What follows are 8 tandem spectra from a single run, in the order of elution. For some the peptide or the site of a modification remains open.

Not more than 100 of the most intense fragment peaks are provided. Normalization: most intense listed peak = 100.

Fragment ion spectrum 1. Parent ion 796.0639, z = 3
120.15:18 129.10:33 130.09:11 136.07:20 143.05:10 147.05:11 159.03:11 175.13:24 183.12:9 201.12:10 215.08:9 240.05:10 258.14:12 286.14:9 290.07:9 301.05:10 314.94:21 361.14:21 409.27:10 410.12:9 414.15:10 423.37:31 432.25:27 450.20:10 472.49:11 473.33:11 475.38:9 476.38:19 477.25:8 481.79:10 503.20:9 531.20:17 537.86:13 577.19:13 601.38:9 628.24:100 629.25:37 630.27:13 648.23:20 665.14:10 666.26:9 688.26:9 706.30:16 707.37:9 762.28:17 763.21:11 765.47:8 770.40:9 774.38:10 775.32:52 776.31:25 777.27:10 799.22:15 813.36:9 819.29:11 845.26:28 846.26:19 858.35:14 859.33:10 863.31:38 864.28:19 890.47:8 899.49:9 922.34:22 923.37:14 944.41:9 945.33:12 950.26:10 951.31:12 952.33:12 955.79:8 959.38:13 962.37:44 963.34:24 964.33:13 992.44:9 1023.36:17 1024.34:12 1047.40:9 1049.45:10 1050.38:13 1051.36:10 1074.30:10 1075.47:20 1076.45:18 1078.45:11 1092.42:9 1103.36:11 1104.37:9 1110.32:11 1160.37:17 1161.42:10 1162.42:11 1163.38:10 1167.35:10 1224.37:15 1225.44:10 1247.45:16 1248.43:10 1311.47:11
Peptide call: KD[Carbamidomethyl]LYANTVLSGGSTM[Oxidation]FPGIADR (confidence 0.60) / [Carbamidomethyl]-KDLYANTVLSGGSTM[Oxidation]FPGIADR (confidence 0.15)
The fragments leave the site open.
Fragment matches under the best match: imm. Y (136.07), y1 (175.13), y2 (290.07), b2 (301.05), y3 (361.14), b3 (414.15), b7++ (432.25), b8++ (481.79), y5 (531.20), b4 (577.19), y6 (628.24), y6 iso1 (629.25), b5 (648.23), b6 or y15++ (762.28), y7 (775.32), y7 iso1 (776.31), y16++ (813.36), b7 (863.31), b7 iso1 (864.28), y8 (922.34), y8 iso1 (923.37), b8-H2O (944.41), b8-NH3 (945.33), b8 (962.37), b8 iso1 (963.34), y9 (1023.36), y9 iso1 (1024.34), b9 (1075.47), b9 iso1 (1076.45), y10-H2O (1092.42), y10 (1110.32), b10 (1162.42), b10 iso1 (1163.38), y11 (1167.35), y13 (1311.47)

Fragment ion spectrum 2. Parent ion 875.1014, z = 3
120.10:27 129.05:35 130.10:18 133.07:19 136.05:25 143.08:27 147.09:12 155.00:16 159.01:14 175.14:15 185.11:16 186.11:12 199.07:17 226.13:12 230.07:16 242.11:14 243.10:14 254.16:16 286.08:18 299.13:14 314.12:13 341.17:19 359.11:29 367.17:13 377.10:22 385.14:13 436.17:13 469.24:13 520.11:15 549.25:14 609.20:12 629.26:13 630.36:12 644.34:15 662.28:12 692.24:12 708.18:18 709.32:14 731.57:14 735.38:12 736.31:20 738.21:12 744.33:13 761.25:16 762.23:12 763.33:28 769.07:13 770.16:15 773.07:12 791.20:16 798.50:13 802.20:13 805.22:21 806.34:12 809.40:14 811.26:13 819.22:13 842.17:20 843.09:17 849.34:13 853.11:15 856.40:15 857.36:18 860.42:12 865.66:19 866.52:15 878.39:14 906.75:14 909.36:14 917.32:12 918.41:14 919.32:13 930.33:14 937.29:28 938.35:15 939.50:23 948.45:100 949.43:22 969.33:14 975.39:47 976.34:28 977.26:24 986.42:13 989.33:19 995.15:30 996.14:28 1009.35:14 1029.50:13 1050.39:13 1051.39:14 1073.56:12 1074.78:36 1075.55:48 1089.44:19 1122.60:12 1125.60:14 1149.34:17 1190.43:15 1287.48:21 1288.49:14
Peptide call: [Carbamidomethyl]-GHNGWVTQIATNPTNPDTILSSSR (confidence 0.40) / GH[Carbamidomethyl]NGWVTQIATNPTNPDTILSSSR (confidence 0.30)
The fragments leave the site open.
Fragment matches under the best match: imm. W (159.01), y1 or y3++ (175.14), y4 (436.17), b8++ (469.24), y5 (549.25), b5 (609.20), y12++ or y6-H2O (644.34), y6 (662.28), b6 (708.18), y7 (763.33), b7 (809.40), y8 (878.39), b8 (937.29), b8 iso1 (938.35), y9 (975.39), y9 iso1 (976.34), b9 (1050.39), y10 (1089.44), y11 (1190.43), y12 (1287.48), y12 iso1 (1288.49)

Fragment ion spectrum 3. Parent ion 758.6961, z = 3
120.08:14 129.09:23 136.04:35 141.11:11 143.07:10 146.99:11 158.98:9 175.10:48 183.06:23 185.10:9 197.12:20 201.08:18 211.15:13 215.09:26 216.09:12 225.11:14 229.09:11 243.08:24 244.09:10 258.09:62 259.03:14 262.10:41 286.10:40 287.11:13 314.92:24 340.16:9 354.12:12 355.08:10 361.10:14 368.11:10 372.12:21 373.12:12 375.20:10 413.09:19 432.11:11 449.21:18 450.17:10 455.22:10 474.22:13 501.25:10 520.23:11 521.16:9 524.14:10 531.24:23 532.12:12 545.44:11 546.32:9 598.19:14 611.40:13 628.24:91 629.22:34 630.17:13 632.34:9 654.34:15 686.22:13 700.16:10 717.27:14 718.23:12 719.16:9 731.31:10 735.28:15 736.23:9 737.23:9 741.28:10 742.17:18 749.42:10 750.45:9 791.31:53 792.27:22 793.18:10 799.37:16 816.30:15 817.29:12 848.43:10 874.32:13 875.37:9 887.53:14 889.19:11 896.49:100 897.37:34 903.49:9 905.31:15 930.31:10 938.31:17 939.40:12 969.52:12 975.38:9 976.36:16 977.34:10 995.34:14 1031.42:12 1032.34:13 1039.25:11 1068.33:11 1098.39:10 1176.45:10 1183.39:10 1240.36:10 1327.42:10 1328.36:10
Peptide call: [Carbamidomethyl]-DLYANTVLSGGSTM[Oxidation]YPGIADR (confidence 0.40) / D[Carbamidomethyl]LYANTVLSGGSTM[Oxidation]YPGIADR (confidence 0.30)
The fragments leave the site open.
Fragment matches under the best match: imm. Y (136.04), y1 (175.10), a2 (258.09), b2 (286.10), y3 (361.10), b3 (449.21), y4 (474.22), b4 (520.23), y5 (531.24), y6 (628.24), y6 iso1 (629.22), b6-H2O (717.27), b6 (735.28), b6 iso1 (736.23), y7 (791.31), y7 iso1 (792.27), b7-H2O (816.30), y8 (938.31), y8 iso1 (939.40)

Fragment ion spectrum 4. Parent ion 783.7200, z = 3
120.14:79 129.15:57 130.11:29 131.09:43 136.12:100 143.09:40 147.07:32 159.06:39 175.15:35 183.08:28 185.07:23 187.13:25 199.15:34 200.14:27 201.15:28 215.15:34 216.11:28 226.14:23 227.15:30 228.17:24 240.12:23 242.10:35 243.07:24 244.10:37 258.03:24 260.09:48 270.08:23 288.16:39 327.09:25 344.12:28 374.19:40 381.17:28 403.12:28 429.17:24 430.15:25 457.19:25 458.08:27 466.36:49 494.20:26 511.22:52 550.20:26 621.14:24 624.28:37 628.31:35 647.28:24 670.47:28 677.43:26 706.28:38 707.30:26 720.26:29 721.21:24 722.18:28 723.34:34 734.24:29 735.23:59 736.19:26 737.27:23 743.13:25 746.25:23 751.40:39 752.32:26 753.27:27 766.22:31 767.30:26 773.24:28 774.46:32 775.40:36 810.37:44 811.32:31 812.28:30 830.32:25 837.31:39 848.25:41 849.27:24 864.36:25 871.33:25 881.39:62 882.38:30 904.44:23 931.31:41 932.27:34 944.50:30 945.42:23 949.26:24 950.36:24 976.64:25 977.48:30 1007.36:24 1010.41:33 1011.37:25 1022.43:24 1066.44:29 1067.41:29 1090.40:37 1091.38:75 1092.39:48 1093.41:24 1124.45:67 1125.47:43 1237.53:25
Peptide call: [Carbamidomethyl]-TEDM[Oxidation]ANLTYLNEASVIHNLK (confidence 0.70)
Fragment matches: a1 (131.09), imm. Y (136.12), y1 (147.07), b1 (159.06), y2-H2O (242.10), y2 (260.09), b2-H2O (270.08), b2 (288.16), y3 (374.19), b3 (403.12), y4-NH3 (494.20), y4 (511.22), b4 (550.20), b5 (621.14), y5 (624.28), b11++ (670.47), y6 (723.34), b6 (735.23), b6 iso1 (736.19), y13++ (751.40), y7 (810.37), b7-H2O (830.32), b7 (848.25), b7 iso1 (849.27), y8 (881.39), y8 iso1 (882.38), b8-H2O (931.31), b8 (949.26), y9 (1010.41), y9 iso1 (1011.37), y10 (1124.45), y10 iso1 (1125.47), y11 (1237.53)

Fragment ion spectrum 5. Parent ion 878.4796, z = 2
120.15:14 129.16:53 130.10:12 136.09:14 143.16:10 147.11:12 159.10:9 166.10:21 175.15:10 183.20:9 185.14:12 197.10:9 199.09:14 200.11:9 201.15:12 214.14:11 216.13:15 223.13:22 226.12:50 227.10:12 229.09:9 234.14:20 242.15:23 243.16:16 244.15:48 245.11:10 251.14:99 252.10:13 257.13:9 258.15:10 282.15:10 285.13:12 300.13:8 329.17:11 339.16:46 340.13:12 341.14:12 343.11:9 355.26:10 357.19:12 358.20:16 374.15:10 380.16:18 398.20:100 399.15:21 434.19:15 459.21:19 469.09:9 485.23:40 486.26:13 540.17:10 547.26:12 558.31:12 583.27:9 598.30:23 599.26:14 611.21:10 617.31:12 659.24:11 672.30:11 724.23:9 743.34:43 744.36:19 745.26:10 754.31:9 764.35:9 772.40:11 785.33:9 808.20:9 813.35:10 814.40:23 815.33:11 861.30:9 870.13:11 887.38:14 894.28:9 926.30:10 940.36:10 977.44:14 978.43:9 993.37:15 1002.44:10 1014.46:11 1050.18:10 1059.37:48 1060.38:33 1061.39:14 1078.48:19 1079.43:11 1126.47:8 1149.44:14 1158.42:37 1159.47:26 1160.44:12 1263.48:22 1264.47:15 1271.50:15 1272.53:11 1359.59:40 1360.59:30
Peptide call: [Carbamidomethyl]-VSIQIVGDDLTVTNPK (confidence 0.70)
Fragment matches: a1 (129.16), y1 (147.11), a2 (216.13), b2-H2O or y2-H2O (226.12), y2 (244.15), a3 (329.17), b3-H2O (339.16), b3 (357.19), y3 (358.20), y4 (459.21), b4 (485.23), b4 iso1 (486.26), y5 (558.31), b5 (598.30), y6 (659.24), b7 (754.31), y7 (772.40), y8 (887.38), y9 (1002.44), y10 (1059.37), y10 iso1 (1060.38), y11 (1158.42), y11 iso1 (1159.47), y12 (1271.50), y12 iso1 (1272.53)

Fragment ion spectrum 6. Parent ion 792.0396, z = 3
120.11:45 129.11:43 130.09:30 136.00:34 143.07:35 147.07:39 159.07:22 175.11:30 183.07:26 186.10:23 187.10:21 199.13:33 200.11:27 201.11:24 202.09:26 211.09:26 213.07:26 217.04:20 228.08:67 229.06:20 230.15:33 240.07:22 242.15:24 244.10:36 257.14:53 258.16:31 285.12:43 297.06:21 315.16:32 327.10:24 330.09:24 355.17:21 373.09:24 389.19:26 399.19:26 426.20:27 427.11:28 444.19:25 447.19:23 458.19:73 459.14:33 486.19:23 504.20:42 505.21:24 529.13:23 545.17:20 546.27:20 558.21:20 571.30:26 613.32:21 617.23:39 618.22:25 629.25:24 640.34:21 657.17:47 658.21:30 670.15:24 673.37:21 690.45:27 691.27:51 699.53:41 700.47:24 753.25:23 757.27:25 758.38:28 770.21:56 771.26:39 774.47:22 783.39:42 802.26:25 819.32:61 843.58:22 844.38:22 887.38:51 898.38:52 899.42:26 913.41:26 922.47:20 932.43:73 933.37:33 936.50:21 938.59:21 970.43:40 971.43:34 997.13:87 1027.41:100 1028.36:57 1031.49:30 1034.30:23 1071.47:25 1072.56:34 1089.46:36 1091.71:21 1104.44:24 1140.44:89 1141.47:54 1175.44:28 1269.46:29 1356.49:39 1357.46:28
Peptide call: NLE[Carbamidomethyl]DQLAETQDQLQDETQAK (confidence 0.35) / NLED[Carbamidomethyl]QLAETQDQLQDETQAK (confidence 0.35) / [Carbamidomethyl]-NLEDQLAETQDQLQDETQAK (confidence 0.05)
The fragments leave the site open.
Fragment matches under the best match: y1-H2O (129.11), y1 (147.07), b2-NH3 (211.09), b2 (228.08), y4 (447.19), b4 (529.13), y5-H2O (558.21), a5 (629.25), b5 (657.17), y6 (691.27), b6-NH3 (753.25), b6 (770.21), y7 (819.32), y8 (932.43), y8 iso1 (933.37), b8 (970.43), b9 (1071.47), y10 (1175.44)

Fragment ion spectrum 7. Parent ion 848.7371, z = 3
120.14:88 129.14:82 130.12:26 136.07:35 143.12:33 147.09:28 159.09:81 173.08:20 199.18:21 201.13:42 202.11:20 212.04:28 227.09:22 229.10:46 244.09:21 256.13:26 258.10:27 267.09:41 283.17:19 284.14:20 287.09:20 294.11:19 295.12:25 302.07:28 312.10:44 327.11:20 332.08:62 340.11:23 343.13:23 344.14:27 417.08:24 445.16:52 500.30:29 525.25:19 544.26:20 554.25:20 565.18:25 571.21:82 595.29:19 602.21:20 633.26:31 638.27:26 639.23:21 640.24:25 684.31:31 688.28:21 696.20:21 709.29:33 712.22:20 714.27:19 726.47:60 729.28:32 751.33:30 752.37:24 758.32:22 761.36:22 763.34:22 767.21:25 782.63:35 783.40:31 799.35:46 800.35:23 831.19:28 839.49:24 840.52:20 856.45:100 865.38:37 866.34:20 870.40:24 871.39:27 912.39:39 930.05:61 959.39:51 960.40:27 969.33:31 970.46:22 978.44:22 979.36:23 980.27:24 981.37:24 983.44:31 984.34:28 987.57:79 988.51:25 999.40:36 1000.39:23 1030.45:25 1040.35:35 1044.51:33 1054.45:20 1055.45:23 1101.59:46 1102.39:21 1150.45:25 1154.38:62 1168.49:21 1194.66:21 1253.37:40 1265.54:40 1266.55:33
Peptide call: [Carbamidomethyl]-GVEDLDFFIGDEAVDRPNYSTK (confidence 0.60) / GVE[Carbamidomethyl]DLDFFIGDEAVDRPNYSTK (confidence 0.25)
The fragments leave the site open.
Protein: Actin-related protein 3 (A0A913XSP6)
Species: Exaiptasia diaphana
Fragment matches under the best match: imm. F (120.14), y1-H2O (129.14), imm. Y (136.07), y1 (147.09), b3 (343.13), b5 (571.21), y5-NH3 (595.29), b11++ (633.26), y11++ (640.24), y6 (709.29), y13++ (726.47), b14++ or y14++ (782.63), y15++ (856.45), y7 (865.38), y7 iso1 (866.34), y16++ (930.05), b8 or y8 (980.27), y17++ (987.57), y18++ (1044.51), y19++ (1101.59), y10 or b10 (1150.45), b11 (1265.54), b11 iso1 (1266.55)

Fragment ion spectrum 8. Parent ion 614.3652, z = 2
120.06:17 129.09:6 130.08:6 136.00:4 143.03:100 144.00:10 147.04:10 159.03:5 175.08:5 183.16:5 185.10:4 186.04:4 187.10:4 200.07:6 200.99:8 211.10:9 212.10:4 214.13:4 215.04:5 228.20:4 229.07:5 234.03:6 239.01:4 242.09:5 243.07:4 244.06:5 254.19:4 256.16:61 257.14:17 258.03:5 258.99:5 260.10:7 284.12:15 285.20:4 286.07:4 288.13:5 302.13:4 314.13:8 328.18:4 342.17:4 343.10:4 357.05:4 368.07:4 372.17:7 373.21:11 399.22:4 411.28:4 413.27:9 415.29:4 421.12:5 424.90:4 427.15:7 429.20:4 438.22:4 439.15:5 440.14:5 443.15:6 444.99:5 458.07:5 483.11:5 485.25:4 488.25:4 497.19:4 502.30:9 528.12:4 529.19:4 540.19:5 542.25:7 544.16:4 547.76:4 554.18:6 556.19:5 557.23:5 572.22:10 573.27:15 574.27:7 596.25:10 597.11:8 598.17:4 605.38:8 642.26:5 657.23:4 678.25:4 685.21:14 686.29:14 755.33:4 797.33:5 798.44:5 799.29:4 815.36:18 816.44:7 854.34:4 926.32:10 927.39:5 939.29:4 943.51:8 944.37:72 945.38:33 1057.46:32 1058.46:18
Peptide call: [Carbamidomethyl]-ILEEIAELLK (confidence 0.80)
Fragment matches: a1 (143.03), y1 (147.04), y2-H2O (242.09), a2 (256.16), y2 (260.10), b2 (284.12), y3 (373.21), b3 (413.27), y4-NH3 (485.25), y4 (502.30), b4 (542.25), y5 (573.27), y5 iso1 (574.27), parent-H2O++ (605.38), y6 (686.29), y7 (815.36), y7 iso1 (816.44), y8-H2O (926.32), y8 (944.37), y8 iso1 (945.38), y9 (1057.46), y9 iso1 (1058.46)

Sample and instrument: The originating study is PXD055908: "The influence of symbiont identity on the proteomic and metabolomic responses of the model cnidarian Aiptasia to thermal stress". organism=Exaiptasia diaphana. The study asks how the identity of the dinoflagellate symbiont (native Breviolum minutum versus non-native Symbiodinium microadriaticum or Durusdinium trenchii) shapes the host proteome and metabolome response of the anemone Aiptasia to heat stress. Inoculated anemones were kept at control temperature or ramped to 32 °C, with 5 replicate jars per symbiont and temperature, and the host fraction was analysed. The sample: material: host tissue fraction (symbionts removed). Proteins were subjected to digestion with trypsin. Instrument: Orbitrap Fusion Lumos; fragmentation: HCD. Fragments were measured at unit resolution, so match them within 0.5 m/z.